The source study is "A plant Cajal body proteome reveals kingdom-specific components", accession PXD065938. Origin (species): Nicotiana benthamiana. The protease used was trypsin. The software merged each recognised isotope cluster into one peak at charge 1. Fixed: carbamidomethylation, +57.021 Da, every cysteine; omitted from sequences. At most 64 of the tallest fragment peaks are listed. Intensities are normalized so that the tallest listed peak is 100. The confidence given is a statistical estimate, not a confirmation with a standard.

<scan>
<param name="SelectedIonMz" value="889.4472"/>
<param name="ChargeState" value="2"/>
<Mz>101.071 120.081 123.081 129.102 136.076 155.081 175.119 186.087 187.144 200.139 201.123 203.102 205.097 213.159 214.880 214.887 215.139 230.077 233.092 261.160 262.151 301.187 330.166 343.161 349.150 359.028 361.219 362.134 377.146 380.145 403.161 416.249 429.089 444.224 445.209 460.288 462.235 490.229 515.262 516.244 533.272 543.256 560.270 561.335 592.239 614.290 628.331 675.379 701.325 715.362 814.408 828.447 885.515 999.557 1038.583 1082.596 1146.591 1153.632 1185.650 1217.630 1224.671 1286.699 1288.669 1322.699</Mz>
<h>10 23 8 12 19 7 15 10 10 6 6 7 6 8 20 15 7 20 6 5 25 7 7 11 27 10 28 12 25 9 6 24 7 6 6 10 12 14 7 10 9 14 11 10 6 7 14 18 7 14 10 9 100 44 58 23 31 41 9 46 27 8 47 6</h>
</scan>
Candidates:
#1 N[Deamidated]GGFLAAM[Oxidation]NPLNTVVSR (0.99)
Modified residues: deamidation on N1 and oxidation on M8; Monoisotopic mass: 1776.8829 Da; Cleavages seen: 13 of 16; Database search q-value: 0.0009; Neutral mass: 1776.880 Da
Annotation:
120.081 Imm-F
175.119 y1
201.123 int TV
205.097 int GF
230.077 b3
261.160 int FL
262.151 y2
349.150 a4
361.219 y3
377.146 b4
460.288 y4
462.235 a5
490.229 b5
543.256 b6-H2O
561.335 y5
614.290 b7-H2O
675.379 y6
885.515 y8
999.557 y9
1082.596 y10-CH4SO
1146.591 y10
1153.632 y11-CH4SO
1217.630 y11
1224.671 y12-CH4SO
1288.669 y12